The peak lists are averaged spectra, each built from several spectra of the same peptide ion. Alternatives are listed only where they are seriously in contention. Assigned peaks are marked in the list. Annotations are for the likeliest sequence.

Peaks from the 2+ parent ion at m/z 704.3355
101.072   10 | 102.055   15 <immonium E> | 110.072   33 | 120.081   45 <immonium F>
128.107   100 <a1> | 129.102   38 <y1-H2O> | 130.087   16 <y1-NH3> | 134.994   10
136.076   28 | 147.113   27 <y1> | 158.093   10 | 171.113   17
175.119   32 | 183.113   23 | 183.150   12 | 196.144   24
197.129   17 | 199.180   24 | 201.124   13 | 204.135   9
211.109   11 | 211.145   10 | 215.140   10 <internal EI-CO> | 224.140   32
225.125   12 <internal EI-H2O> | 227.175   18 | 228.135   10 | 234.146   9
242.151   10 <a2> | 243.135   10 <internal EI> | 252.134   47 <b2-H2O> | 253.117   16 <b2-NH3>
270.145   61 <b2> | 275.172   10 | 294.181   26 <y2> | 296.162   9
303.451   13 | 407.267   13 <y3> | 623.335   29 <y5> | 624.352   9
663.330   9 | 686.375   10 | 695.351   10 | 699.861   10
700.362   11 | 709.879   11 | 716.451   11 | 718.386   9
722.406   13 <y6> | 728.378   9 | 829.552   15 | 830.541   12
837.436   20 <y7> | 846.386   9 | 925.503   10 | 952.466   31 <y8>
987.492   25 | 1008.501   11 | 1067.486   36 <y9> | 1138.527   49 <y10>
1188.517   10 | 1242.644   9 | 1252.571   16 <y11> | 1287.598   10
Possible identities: {"(+42.01)-LNADDDVSEIFK": 0.99}
Calculated mass: 1406.6565 Da | Explained intensity: 52% | From protein: Anaerobic ribonucleoside-triphosphate reductase (nrdD, P28903) | Residues: 470-481 | Protein's organism: Escherichia coli | Order taken from the database: S8-E9

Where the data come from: The sample was prepared from Escherichia coli. Fragmentation = HCD.